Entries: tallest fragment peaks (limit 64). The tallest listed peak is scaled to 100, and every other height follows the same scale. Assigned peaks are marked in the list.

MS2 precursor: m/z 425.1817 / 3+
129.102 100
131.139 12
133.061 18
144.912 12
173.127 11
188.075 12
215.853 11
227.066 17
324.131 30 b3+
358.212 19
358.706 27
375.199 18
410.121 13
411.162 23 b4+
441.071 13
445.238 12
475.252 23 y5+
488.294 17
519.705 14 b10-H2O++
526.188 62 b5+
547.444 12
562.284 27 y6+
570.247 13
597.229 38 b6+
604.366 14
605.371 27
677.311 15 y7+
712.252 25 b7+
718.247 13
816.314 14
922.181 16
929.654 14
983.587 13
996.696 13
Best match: DAHSDADSKEGAA (confidence 0.99)
Monoisotopic mass: 1272.5218 Da
Intensity explained: 36%
Precursor neutral mass: 1272.523 Da

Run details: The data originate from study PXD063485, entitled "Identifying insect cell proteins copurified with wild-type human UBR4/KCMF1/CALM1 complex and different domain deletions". Organism: Trichoplusia ni. Conditions of this sample: strain: High Five cells; material: purified recombinant human UBR4/KCMF1/CALM1 complex with copurified insect proteins; extract: HisTrap affinity and size-exclusion purification. Cleavage enzyme: Asp-N. Acquisition details: instrument Orbitrap Exploris 480, fragmentation HCD.